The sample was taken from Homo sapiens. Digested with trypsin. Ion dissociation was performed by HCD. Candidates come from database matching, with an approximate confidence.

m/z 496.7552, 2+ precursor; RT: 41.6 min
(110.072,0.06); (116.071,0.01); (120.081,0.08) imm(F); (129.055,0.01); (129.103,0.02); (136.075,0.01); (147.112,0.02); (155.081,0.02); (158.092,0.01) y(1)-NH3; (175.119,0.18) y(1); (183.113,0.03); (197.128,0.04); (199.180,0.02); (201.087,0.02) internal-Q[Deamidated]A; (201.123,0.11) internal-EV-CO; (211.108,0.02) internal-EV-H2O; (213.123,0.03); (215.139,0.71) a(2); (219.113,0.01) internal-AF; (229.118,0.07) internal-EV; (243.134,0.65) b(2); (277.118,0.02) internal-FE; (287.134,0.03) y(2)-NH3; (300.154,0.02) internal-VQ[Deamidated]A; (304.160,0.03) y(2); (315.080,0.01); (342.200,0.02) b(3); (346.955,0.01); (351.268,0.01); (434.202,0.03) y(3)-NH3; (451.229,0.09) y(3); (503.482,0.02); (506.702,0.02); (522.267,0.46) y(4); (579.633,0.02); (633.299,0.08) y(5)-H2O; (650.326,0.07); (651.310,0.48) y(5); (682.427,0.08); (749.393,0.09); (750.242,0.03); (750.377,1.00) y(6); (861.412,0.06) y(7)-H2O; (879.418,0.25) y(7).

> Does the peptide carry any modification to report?
Yes, record deamidation on Q4.

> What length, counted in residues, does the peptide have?
Its length is 8 residues.

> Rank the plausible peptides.
LEVQ[Deamidated]AFER
Certainty: 0.99

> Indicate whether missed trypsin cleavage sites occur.
The peptide contains none.

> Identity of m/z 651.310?
The annotation at m/z 651.310 is y(5), which stands for the last 5 residues (QAFER), charge 1+.

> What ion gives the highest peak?
m/z 750.377 corresponds to y(6), i.e. the last 6 residues (VQAFER), charge 1+.